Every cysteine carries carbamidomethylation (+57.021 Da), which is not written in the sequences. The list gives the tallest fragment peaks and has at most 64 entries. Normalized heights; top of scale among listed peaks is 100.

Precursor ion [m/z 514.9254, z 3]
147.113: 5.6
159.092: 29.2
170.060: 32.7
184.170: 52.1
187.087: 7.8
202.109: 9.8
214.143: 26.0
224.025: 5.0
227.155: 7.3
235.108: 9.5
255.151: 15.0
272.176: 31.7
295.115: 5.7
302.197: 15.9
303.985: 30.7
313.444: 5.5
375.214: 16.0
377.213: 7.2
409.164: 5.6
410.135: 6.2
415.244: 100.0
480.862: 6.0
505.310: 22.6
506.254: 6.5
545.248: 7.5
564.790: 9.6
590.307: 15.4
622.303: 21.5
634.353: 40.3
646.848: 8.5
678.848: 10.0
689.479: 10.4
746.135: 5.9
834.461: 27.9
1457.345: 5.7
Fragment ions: 147.113 y1, 159.092 immonium W, 272.176 a2, 410.135 int DFM[+15.9949], 505.310 y4, 564.790 y9(2+), 590.307 y10-CH4SO(2+), 622.303 y10(2+), 634.353 y5, 646.848 y11-CH4SO(2+), 678.848 y11(2+), 834.461 y7
Peptide: WIDFM[+15.9949]SLETTRK
How sure: very high, 99%
Share of listed intensity explained: 37%
Bonds covered: 7 of 11
Protein's organism: Danio rerio
Measured neutral mass: 1541.754 Da
Order taken from the database: F4-M5, S6-L7, T9-R11

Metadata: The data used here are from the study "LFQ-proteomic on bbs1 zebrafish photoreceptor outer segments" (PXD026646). Species of origin: Danio rerio. Peptides were produced with trypsin as the protease. Acquired on Q Exactive HF with HCD.